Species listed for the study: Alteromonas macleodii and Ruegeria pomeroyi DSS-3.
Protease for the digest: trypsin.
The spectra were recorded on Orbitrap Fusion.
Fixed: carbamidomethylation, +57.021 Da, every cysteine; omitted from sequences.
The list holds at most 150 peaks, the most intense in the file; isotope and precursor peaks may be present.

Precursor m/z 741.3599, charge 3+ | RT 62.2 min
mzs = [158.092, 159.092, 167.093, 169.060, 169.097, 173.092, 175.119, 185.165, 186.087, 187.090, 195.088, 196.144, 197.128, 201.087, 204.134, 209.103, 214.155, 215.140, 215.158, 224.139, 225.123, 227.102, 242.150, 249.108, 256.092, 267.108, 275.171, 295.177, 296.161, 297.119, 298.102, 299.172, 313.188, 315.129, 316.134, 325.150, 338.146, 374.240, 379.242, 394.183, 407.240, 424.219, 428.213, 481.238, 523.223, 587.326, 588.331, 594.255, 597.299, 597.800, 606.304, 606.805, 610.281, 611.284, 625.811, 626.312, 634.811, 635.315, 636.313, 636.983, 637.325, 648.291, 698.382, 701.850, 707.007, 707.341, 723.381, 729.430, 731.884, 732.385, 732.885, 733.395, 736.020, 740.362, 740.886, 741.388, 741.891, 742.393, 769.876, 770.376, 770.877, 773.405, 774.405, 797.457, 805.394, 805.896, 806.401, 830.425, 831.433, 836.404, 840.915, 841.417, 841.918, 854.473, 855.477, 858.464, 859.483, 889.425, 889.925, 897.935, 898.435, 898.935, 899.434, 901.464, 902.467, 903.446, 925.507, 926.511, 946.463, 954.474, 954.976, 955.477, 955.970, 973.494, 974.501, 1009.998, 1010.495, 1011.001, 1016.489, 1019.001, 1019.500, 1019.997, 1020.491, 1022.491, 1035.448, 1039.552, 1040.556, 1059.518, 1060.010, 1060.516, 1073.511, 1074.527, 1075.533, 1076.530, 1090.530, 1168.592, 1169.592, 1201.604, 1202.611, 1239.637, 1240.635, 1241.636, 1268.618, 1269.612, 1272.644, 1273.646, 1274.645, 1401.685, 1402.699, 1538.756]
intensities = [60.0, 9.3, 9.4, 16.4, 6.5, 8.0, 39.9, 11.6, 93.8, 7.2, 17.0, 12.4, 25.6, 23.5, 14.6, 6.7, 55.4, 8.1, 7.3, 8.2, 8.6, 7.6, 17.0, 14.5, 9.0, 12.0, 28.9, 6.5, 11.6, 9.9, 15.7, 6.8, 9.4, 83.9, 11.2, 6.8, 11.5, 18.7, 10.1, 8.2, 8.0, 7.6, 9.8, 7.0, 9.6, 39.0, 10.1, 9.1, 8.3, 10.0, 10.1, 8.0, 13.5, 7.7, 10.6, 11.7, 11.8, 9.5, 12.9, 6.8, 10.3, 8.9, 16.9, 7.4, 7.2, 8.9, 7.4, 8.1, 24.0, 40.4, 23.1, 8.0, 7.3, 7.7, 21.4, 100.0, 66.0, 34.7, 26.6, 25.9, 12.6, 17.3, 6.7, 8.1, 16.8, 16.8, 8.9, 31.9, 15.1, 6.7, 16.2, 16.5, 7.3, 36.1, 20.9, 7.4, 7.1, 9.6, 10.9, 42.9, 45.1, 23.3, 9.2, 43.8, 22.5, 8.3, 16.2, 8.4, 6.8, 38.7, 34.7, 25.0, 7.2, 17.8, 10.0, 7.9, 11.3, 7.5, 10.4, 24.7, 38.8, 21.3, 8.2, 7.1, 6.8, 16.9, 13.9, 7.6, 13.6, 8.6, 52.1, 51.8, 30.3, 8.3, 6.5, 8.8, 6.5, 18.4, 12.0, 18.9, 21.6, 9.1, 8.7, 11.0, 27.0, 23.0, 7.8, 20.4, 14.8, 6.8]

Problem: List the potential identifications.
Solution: NAEINAAHEAKGDAGWGNQIR (prob. 99%)

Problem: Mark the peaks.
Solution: y1 175.119, y5 587.326, y6 773.405, y7 830.425, y8 901.464, y9 1016.489, y10 1073.511, y11 1201.604, y12 1272.644, y13 1401.685, y14 1538.756, y14²⁺ 769.876, y15²⁺ 805.394, y16²⁺ 840.915, y17²⁺ 897.935, y18²⁺ 954.474, y19²⁺ 1019.001, b2 186.087, b3 315.129, b4 428.213, y17-NH3²⁺ 889.425, y19-H2O²⁺ 1009.998, b2-NH3 169.060, b3-H2O 297.119, b3-NH3 298.102, a2 158.092, int. AE-CO 173.092, int. AE 201.087, int. AH 209.103, int. QI-CO 214.155, int. QI 242.150, int. HE 267.108, int. INA 299.172, int. AHE 338.146, int. NAAH 394.183, Imm-W 159.092, b2 isotope 187.090, int. QI-CO isotope 215.158, b3 isotope 316.134, y5 isotope 588.331, y14²⁺ isotope 770.376, y14²⁺ 2nd isotope 770.877, y6 isotope 774.405, y15²⁺ isotope 805.896, y15²⁺ 2nd isotope 806.401, y7 isotope 831.433, y16²⁺ isotope 841.417, y16²⁺ 2nd isotope 841.918, y17-NH3²⁺ isotope 889.925, y17²⁺ isotope 898.435, y17²⁺ 2nd isotope 898.935, y17²⁺ 3rd isotope 899.434, y8 isotope 902.467, y18²⁺ isotope 954.976, y18²⁺ 2nd isotope 955.477, y19-H2O²⁺ isotope 1010.495, y19-H2O²⁺ 2nd isotope 1011.001, y19²⁺ isotope 1019.500, y19²⁺ 2nd isotope 1019.997, y19²⁺ 3rd isotope 1020.491, y11 isotope 1202.611, y12 isotope 1273.646, y12 2nd isotope 1274.645, y13 isotope 1402.699

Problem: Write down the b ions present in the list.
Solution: b2, b3 and b4.

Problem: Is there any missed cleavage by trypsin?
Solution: 1, after K11.